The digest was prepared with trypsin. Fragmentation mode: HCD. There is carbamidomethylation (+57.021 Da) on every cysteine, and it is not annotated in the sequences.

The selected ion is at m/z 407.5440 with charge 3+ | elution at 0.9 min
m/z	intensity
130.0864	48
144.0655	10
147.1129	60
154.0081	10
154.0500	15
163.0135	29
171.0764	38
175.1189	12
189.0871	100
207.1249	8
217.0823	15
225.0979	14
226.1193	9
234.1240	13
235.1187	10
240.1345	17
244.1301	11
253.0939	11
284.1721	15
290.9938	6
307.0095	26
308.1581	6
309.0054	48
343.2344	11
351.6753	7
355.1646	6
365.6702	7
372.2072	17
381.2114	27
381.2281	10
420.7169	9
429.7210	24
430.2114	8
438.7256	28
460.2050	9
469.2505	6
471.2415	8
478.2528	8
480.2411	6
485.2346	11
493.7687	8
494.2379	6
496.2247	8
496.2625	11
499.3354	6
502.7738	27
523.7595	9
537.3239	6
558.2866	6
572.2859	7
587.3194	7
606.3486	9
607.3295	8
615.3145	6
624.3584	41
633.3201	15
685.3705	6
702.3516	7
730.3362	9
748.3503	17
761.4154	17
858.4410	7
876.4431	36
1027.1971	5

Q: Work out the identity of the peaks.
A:
| m/z | ion |
|---|---|
| 147.1129 | y1 +K |
| 284.1721 | y2 +H |
| 381.2281 | y3 +P |
| 537.3239 | y4 +R |
| 624.3584 | y5 +S |
| 761.4154 | y6 +H |
| 381.2114 | y6^2+ |
| 876.4431 | y7 +D |
| 438.7256 | y7^2+ |
| 502.7738 | y8^2+ +K |
| 217.0823 | b2 +SE |
| 460.2050 | b4 +KD |
| 130.0864 | y1-17 |
| 606.3486 | y5-18 |
| 607.3295 | y5-17 |
| 372.2072 | y6-18^2+ |
| 858.4410 | y7-18 |
| 429.7210 | y7-18^2+ |
| 430.2114 | y7-17^2+ |
| 493.7687 | y8-18^2+ |
| 558.2866 | y9-18^2+ |
| 189.0871 | a2 |
| 207.1249 | PH-28 internal |
| 225.0979 | HS internal |
| 235.1187 | PH internal |
| 244.1301 | KD internal |
| 253.0939 | DH internal |
| 478.2528 | HSRP internal |
| 496.2247 | DHSR internal |

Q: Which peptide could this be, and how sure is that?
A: SEKDHSRPHK 0.99

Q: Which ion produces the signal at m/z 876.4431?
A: m/z 876.4431 is due to y7, that is, the last 7 residues (DHSRPHK), charge 1+.

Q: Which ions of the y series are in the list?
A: y1, y2, y3, y4, y5, y6, y7 and y8.

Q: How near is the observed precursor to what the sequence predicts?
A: Theory gives m/z 407.5425; the error is then +3.6 ppm.